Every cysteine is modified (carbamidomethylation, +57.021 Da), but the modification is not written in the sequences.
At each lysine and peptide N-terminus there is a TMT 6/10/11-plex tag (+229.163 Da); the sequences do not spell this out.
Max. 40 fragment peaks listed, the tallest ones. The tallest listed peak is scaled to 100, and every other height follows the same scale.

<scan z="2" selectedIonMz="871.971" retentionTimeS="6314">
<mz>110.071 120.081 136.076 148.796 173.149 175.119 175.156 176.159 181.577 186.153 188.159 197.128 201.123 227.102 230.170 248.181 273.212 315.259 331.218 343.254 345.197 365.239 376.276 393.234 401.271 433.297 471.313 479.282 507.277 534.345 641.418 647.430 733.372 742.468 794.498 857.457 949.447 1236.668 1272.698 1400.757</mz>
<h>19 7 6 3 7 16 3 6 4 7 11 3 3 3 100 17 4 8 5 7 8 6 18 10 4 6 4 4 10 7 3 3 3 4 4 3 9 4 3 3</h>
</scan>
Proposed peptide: no reliable match
Measured neutral mass: 1741.927 Da

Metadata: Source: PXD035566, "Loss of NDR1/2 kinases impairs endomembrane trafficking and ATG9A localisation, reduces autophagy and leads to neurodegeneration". Sample origin: Mus musculus. Conditions of this sample: strain: C57BL/6J background; material: hippocampus; time: postnatal day 20; extract: total proteome (phospho-enrichment flow-through), high-pH reversed-phase fraction; tmt mix: 5 control and 5 Ndr1/2 double knockout hippocampi; fraction: high-pH fraction 4. The sample was digested using trypsin. For these measurements the instrument was Orbitrap Eclipse and fragmentation was done by HCD.